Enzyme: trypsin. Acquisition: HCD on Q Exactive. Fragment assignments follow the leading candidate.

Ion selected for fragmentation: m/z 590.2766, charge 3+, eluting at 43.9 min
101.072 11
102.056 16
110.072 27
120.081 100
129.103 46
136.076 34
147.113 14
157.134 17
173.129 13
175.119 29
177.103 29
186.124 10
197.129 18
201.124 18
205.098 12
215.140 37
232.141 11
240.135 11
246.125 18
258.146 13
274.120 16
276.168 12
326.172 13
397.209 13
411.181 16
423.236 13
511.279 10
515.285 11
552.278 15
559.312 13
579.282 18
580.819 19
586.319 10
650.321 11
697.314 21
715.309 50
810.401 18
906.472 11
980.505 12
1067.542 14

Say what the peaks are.
175.119  y1 +R
276.168  y2 +T
423.236  y3 +F
552.278  y4 +E
715.309  y5 +M(diox)
274.120  b2 +LC(cam)
411.181  b3 +H
246.125  a2
102.056  immonium E
110.072  immonium H
120.081  immonium F

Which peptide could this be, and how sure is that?
LC(cam)HLLGM(ox)NVM(diox)EFTR
Estimated confidence: strong